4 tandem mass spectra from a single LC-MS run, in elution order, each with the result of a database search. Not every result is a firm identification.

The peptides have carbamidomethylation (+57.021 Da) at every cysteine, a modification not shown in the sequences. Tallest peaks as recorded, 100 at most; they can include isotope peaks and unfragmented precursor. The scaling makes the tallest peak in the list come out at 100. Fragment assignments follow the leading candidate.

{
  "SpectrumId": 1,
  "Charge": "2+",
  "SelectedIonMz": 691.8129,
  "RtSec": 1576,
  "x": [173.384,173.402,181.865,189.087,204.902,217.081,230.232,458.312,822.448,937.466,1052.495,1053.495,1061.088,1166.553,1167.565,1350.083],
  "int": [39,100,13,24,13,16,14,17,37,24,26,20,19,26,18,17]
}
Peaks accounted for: [(458.312, "y4"), (822.448, "y7"), (937.466, "y8"), (1052.495, "y9"), (1166.553, "y10"), (217.081, "b2"), (189.087, "a2"), (1053.495, "y9 isotope"), (1167.565, "y10 isotope")]
Top hit: SENDDSNYVIAR
Certainty: good
Not ruled out: -
Mods: none; Molecular formula: C56H87N17O24; Stretches of unproven order: S1-E2, S6-Y8, V9-R12

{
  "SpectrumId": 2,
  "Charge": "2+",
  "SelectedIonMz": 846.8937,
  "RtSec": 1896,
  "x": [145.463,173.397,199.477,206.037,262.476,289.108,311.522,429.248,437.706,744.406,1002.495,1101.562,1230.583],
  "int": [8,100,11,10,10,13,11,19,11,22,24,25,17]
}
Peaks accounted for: [(429.248, "y4"), (744.406, "y7"), (1002.495, "y9"), (1101.562, "y10")]
Top hit: SEVM[+15.9949]EVQ[+0.9840]EPFAPGQK
Certainty: good
Not ruled out: -
Mods: oxidation on M4 and deamidation on Q7; Molecular formula: C73H113N17O27S; Stretches of unproven order: S1-E5, Q7-E8, P9-A11, P12-K15

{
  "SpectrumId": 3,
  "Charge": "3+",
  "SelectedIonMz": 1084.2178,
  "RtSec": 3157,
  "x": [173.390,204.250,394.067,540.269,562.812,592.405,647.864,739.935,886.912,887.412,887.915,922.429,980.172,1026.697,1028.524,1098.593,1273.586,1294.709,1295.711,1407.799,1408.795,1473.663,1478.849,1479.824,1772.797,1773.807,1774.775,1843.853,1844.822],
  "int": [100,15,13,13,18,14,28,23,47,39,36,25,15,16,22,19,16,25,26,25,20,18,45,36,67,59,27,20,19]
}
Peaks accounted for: [(540.269, "y4"), (1028.524, "y8"), (1772.797, "y15"), (886.912, "y15^2+"), (1843.853, "y16"), (922.429, "y16^2+"), (1098.593, "b10"), (1294.709, "b12"), (647.864, "b12^2+"), (1407.799, "b13"), (1478.849, "b14"), (739.935, "b14^2+"), (887.412, "y15^2+ isotope"), (887.915, "y15^2+ 2nd isotope"), (1295.711, "b12 isotope"), (1408.795, "b13 isotope"), (1773.807, "y15 isotope")]
Top hit: GLPSTRPIEFPVIAPSDAENMFDLLTYEK
Certainty: tentative
Not ruled out: -

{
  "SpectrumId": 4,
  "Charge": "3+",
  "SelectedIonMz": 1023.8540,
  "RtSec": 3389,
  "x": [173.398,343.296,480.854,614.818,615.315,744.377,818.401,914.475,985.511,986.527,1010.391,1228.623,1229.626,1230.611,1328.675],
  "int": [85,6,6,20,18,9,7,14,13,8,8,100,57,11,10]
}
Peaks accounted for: [(818.401, "y7"), (1228.623, "y11"), (614.818, "y11^2+"), (744.377, "b6"), (914.475, "b8"), (985.511, "b9"), (615.315, "y11^2+ isotope"), (1229.626, "y11 isotope")]
Top hit: AMLEWIGLAPSQEALMVPAEISQAVEER isolated at M+1
Certainty: tentative
Not ruled out: -

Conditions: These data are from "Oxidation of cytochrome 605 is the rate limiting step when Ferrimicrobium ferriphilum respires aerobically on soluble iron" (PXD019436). Sample from Ferrimicrobium acidiphilum DSM 19497. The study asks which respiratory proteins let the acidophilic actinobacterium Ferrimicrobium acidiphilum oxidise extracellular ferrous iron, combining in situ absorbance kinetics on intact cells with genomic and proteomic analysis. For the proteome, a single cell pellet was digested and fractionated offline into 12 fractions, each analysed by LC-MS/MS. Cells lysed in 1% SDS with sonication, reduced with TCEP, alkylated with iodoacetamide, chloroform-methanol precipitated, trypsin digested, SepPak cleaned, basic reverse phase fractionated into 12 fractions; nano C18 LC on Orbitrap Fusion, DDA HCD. Conditions of this sample: run type: fraction series; strain: DSM 19497; material: cells; fraction: basic reverse phase fraction 02. Digestion protease: trypsin. These are HCD spectra acquired on Orbitrap Fusion.